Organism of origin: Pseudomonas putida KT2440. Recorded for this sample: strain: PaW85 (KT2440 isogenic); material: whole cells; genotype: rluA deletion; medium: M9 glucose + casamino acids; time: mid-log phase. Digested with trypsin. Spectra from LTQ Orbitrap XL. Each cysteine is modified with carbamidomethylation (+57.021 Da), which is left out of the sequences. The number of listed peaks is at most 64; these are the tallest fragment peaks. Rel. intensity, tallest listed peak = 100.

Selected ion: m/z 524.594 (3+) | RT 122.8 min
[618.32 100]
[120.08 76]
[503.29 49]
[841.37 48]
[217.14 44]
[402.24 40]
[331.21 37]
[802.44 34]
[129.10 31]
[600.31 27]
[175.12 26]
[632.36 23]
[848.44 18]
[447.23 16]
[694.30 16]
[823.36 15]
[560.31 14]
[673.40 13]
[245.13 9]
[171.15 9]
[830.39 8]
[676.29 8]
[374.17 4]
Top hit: DGEKYTFIDTAGVR
Conf.: 99%
Theoretical neutral mass: 1570.7627 Da | Explained intensity: 66% | Backbone bonds with an ion: 7 of 13 | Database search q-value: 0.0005 | Protein match: GTPase Der (der, Q88PJ3) | Protein positions: 238-251 | Observed mass: 1570.760 Da | Order taken from the database: D1-T6, G12-V13
Annotation:
120.08 → immonium F
175.12 → y1
331.21 → y3
402.24 → y4
503.29 → y5
600.31 → y6-H2O
618.32 → y6
676.29 → b6-H2O
694.30 → b6
823.36 → b7-H2O
841.37 → b7